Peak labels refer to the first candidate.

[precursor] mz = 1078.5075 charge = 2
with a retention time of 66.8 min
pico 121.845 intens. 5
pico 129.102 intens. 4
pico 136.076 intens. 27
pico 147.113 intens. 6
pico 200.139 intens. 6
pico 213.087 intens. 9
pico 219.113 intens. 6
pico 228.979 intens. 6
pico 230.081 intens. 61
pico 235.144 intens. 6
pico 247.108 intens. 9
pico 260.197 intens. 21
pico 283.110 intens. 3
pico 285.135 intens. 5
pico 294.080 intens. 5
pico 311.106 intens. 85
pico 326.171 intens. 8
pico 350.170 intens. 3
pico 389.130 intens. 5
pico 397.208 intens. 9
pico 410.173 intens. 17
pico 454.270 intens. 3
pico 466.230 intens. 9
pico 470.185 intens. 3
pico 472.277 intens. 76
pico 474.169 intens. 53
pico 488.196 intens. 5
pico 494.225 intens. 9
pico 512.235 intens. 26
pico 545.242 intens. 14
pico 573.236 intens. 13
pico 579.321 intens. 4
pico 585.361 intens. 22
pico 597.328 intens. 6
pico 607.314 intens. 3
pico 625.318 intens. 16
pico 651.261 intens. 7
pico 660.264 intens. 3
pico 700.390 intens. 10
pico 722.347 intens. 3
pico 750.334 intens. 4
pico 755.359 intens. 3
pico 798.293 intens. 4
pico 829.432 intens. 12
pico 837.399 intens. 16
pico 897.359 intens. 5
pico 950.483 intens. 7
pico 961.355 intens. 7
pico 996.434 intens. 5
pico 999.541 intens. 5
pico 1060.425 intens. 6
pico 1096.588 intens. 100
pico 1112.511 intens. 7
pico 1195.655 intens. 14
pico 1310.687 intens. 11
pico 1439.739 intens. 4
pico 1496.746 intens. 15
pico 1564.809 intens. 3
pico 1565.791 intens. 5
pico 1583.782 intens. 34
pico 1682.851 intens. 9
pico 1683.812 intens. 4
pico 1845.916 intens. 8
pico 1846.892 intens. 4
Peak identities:
129.102,y1-H2O+
136.076,imm Y
147.113,y1+
213.087,int PD
247.108,b2-CH4SO+
260.197,y2+
283.110,a2+
311.106,b2+
326.171,int DIP
350.170,int YVS
389.130,int SGED
397.208,int PGIE
410.173,b3-CH4SO+
454.270,y4-H2O+
472.277,y4+
474.169,b3+
512.235,int PGIED
545.242,a4+
573.236,b4+
585.361,y5+
625.318,int PGIEDI
660.264,b5+
700.390,y6+
829.432,y7+
897.359,b8-CH4SO+
961.355,b8+
996.434,b9-CH4SO+
999.541,y9+
1060.425,b9+
1096.588,y10+
1195.655,y11+
1310.687,y12+
1439.739,y13+
1496.746,y14+
1583.782,y15+
1682.851,y16+
1845.916,y17+
Best candidate: YM(+15.99)YVSGEDVPGIEDIPDIK
Assignment confidence: 99%
Alternatives: none
Modifications: oxidation on M2; Calculated mass: 2155.0031 Da; Precursor mass error: -1.2 ppm; Matched intensity: 77%; Backbone bonds with an ion: 15 of 18; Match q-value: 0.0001; Observed mass: 2155.000 Da; Order not shown by the fragments: Y1-M2, G11-I12, P16-D17

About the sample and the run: Sample conditions: organism: Metallosphaera javensis; material: whole cells; treatment: none (host monoculture). The enzyme used for digestion was trypsin. Which instrument and fragmentation? Orbitrap Exploris 480 and HCD.